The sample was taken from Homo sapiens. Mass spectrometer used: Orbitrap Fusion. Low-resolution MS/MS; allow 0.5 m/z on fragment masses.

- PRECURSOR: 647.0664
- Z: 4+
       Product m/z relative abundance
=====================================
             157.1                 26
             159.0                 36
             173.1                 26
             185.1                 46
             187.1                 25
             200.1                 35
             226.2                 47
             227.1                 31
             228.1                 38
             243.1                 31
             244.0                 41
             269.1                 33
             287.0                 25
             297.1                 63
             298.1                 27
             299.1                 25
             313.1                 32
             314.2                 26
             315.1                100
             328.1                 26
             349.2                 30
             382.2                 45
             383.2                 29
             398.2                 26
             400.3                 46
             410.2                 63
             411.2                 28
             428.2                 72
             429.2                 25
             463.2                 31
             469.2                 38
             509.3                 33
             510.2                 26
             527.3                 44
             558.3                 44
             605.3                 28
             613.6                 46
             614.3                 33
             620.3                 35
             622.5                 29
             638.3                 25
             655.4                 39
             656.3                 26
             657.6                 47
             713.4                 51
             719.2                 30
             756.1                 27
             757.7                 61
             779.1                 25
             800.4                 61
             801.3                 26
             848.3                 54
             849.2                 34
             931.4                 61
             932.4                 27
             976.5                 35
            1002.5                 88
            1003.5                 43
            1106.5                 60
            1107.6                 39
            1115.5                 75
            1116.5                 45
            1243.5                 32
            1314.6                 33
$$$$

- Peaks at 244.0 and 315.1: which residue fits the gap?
  The match is alanine (A): gap 71.1, residue mass 71.0.

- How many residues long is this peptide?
  24 residues in total.

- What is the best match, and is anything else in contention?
  ENALVQMADGNQAQLAMSHLNGHK[Label:13C(6)15N(2)] - 99%

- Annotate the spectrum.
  [(244.0, "b2"), (287.0, "a3"), (297.1, "b3-18"), (315.1, "b3"), (328.1, "b6^2"), (349.2, "y3"), (410.2, "b4-18"), (428.2, "b4"), (429.2, "b4+i"), (463.2, "y4"), (527.3, "b5"), (558.3, "y5-18 or y10^2"), (622.5, "y11^2"), (638.3, "b6-17"), (655.4, "b6"), (657.6, "y12^2"), (713.4, "y6"), (779.1, "y14^2"), (800.4, "y7"), (801.3, "y7+i"), (931.4, "y8"), (932.4, "y8+i"), (1002.5, "y9"), (1003.5, "y9+i"), (1115.5, "y10"), (1116.5, "y10+i"), (1243.5, "y11"), (1314.6, "y12")]

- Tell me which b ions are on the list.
  b2, b3, b4, b5 and b6.